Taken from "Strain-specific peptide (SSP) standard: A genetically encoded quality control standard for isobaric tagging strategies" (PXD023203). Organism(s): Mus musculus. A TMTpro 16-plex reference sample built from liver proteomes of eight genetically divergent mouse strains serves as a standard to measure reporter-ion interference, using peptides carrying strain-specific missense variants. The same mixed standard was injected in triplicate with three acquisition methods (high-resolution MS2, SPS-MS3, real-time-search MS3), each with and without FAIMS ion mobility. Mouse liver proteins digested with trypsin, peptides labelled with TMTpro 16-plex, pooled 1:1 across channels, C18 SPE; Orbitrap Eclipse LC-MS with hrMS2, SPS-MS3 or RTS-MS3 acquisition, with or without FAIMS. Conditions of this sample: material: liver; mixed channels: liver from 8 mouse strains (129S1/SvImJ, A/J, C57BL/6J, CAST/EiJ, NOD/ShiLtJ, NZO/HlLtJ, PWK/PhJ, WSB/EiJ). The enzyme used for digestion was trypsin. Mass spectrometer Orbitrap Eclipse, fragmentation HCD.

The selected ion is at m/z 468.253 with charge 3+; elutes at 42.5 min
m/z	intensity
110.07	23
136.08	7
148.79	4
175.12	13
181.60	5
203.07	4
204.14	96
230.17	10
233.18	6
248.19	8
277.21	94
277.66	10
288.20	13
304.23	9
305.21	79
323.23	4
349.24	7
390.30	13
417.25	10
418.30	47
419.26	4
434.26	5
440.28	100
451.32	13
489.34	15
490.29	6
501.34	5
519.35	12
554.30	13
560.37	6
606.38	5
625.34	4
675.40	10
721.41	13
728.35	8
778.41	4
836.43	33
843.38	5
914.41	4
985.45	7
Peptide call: (tmtpro)-LAADCAHELR, confident, 99%
Formula: C53[13C]7H100N16[15N]2O18S
Theoretical neutral mass: 1401.7359 Da
Intensity explained: 39%
Measured neutral mass: 1401.737 Da
Order not fixed by the main ion series: none
Annotation:
110.07	23	Imm-H
136.08	7	?
148.79	4	?
175.12	13	y1
181.60	5	?
203.07	4	?
204.14	96	?
230.17	10	?
233.18	6	?
248.19	8	?
277.21	94	?
277.66	10	y4^2+
288.20	13	y2
304.23	9	?
305.21	79	cleaved tag
323.23	4	?
349.24	7	?
390.30	13	a1
417.25	10	y3
418.30	47	b1
419.26	4	?
434.26	5	?
440.28	100	?
451.32	13	?
489.34	15	b2
490.29	6	?
501.34	5	?
519.35	12	?
554.30	13	y4
560.37	6	b3
606.38	5	?
625.34	4	y5
675.40	10	b4
721.41	13	?
728.35	8	y6
778.41	4	b5
836.43	33	?
843.38	5	y7
914.41	4	y8
985.45	7	y9